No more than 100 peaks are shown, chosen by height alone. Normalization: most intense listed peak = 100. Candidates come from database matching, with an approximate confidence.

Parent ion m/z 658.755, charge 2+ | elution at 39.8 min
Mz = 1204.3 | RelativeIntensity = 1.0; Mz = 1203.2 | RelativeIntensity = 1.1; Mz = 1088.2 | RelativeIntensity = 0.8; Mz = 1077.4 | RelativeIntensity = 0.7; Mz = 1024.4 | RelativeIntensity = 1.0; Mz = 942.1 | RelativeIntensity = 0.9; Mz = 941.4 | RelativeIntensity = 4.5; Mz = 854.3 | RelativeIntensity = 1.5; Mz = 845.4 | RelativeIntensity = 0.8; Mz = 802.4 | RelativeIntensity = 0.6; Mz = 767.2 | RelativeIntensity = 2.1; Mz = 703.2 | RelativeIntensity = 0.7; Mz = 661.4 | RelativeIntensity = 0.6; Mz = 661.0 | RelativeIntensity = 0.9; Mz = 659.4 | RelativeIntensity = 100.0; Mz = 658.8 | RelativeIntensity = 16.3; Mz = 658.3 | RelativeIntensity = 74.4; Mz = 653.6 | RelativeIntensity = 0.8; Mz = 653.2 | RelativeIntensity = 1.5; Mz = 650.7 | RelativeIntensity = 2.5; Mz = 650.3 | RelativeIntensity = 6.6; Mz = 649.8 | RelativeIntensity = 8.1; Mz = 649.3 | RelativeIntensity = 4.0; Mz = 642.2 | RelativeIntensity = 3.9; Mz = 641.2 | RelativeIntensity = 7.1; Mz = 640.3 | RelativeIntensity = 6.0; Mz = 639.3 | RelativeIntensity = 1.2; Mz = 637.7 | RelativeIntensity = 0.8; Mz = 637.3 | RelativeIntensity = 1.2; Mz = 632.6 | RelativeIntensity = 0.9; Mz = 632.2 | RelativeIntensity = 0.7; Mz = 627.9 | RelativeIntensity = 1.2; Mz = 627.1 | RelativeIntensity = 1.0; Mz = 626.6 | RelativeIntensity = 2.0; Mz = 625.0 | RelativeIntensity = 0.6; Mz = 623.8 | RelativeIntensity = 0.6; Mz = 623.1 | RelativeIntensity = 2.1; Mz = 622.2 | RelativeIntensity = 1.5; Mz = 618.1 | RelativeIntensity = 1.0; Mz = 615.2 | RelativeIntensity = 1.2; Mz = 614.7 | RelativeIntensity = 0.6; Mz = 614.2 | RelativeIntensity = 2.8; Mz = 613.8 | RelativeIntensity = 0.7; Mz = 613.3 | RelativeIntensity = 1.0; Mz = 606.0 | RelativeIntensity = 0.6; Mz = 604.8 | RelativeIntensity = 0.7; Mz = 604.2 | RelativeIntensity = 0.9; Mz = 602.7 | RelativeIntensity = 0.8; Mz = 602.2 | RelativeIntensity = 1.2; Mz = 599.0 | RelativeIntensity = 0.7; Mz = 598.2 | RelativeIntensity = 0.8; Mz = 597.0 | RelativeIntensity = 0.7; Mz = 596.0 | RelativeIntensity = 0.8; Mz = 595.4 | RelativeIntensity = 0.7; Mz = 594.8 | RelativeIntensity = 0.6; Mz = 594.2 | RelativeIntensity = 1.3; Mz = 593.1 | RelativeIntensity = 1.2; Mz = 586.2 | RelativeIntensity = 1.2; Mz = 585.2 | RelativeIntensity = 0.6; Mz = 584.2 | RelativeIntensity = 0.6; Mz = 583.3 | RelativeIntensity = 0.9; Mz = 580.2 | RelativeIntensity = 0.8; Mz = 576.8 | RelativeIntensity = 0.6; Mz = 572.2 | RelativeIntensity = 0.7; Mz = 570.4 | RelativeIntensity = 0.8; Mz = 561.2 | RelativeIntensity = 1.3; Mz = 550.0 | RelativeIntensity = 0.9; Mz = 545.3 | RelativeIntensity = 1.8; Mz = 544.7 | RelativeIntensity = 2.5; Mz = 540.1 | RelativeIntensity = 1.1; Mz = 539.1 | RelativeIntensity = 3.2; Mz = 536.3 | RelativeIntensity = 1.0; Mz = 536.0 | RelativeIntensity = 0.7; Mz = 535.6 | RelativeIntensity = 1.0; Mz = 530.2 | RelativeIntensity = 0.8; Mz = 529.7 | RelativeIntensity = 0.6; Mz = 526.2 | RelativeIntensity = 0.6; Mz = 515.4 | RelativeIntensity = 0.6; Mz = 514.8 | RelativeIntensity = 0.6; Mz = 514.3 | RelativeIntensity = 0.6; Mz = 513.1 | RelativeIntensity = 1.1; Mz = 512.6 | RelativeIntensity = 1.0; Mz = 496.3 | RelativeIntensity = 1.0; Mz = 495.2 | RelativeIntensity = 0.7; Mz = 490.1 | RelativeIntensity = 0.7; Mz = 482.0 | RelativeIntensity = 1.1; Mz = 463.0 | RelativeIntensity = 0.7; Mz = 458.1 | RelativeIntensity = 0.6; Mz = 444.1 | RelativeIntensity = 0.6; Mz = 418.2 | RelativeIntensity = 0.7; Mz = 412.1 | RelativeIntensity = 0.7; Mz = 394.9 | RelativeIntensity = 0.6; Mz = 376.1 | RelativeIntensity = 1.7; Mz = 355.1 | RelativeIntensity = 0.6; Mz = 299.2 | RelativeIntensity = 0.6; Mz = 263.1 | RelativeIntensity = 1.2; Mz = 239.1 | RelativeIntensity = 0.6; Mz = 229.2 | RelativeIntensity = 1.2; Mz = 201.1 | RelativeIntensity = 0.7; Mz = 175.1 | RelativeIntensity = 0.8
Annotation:
175.1 → y1 +R
482.0 → y3 +C(+57.02)M(+15.99)
539.1 → y4 +G
653.2 → y5 +N
767.2 → y6 +N
854.3 → y7 +S
941.4 → y8 +S
1088.2 → y9 +M(+15.99)
544.7 → y9(2+)
602.2 → y10(2+) +D
229.2 → b2 +ID
376.1 → b3 +M(+15.99)
463.0 → b4 +S
201.1 → a2
649.8 → parent-18(2+)
540.1 → y4 iso1
Ranking:
1) IDM(+15.99)SSNNGC(+57.02)M(+15.99)R, probability 99%
Modified residues: oxidation on M3, carbamidomethylation on C9 and oxidation on M10
Elemental formula: C47H81N17O21S3
Calculated mass: 1315.4955 Da
Protein's organism: Mus musculus
Order not shown by the fragments: C9-M10

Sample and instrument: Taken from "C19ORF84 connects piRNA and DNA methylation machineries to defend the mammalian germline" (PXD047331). Species of origin: Mus musculus. enzyme=trypsin. Instrument: Orbitrap Fusion Lumos, HCD. Fragment masses are of low resolution, good to about 0.5 m/z.